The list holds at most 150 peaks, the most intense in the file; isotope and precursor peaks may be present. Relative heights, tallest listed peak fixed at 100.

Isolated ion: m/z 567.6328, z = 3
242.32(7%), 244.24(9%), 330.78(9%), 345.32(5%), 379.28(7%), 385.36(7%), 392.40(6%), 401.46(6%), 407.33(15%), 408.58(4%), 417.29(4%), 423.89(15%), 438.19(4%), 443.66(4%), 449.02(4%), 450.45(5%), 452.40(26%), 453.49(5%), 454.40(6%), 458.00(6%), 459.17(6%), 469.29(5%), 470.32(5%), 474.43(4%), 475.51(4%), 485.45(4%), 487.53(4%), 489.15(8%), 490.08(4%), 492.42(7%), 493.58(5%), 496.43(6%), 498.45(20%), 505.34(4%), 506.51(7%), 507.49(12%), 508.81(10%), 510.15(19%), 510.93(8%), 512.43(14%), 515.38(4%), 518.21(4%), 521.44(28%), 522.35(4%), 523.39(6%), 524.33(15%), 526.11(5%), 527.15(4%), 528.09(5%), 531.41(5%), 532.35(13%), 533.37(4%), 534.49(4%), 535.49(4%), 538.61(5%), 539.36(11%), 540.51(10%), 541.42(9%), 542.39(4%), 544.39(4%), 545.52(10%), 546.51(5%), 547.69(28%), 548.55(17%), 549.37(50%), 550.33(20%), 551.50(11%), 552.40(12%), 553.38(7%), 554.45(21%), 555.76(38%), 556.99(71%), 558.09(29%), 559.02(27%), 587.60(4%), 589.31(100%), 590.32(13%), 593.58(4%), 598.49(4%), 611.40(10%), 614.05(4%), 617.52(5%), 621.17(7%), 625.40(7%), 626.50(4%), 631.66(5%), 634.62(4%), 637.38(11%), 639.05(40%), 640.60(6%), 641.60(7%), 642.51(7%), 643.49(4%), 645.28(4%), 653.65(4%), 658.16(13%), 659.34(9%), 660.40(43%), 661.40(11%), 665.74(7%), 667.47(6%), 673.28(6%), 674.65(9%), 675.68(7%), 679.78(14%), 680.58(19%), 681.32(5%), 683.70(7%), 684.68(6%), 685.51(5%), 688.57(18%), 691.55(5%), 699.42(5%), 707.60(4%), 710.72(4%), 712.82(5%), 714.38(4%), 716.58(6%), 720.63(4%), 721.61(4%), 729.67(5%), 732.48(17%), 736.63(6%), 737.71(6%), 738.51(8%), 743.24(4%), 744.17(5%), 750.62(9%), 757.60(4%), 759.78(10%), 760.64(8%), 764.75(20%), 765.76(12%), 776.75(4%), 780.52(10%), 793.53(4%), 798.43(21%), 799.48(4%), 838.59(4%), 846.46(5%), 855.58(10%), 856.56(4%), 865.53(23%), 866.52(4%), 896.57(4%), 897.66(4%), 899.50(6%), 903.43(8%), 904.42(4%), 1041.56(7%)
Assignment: EPVVFLIGWAGC[Carbamidomethyl]QPK (99%)
Modified residues: carbamidomethylation on C12
Calculated monoisotopic mass: 1699.8756 Da
Intensity explained: 33%
Bond coverage: 9 of 14
Observed mass: 1699.877 Da
Residues the ladder does not order: E1-V3, F5-L6, C12-Q13, P14-K15
Ion assignments: y_2 244.24; y_6^2 330.78; b_4-H2O 407.33; y_7^2 423.89; y_8^2 452.40; y_9^2 508.81; b_9-H2O^2 512.43; b_9^2 521.44; y_4 532.35; y_4 M+1 533.37; b_10^2 556.99; y_5 589.31; y_5 M+1 590.32; y_11^2 639.05; y_6 660.40; y_6 M+1 661.40; y_12^2 688.57; b_7 798.43; b_7 M+1 799.48; y_7 846.46; b_8 855.58; b_8 M+1 856.56; y_8 903.43; y_8 M+1 904.42; b_9 1041.56

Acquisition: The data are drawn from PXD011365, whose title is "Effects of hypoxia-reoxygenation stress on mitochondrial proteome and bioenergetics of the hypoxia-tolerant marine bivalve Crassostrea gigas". Species: Magallana gigas. The sample was digested using trypsin. The fragment scans are low resolution (about ±0.5 m/z).